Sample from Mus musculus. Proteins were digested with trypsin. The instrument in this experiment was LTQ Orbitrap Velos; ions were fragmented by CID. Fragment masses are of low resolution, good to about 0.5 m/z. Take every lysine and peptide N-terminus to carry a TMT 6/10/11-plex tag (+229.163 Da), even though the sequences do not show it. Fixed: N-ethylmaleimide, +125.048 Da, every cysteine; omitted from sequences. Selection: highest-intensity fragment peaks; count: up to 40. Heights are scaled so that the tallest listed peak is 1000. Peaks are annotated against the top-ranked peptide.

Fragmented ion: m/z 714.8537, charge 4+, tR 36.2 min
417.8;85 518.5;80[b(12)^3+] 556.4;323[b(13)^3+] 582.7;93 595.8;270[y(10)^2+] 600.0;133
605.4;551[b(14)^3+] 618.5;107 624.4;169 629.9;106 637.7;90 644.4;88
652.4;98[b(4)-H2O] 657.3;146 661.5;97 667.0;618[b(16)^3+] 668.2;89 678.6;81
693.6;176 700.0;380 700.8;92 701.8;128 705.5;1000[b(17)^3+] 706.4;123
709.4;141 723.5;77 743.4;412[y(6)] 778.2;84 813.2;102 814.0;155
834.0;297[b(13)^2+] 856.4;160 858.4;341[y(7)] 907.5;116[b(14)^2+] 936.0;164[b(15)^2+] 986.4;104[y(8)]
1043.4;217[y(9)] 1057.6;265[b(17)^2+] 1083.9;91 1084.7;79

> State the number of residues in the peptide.
A total of 23 residues.

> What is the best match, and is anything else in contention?
GNLRPFIHSADDNFGQDPNIEDR
Certainty: 0.99

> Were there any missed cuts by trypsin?
Zero missed sites.

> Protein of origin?
Signal-transducing adaptor protein 1 (Stap1, Q9JM90), residues 264 to 286.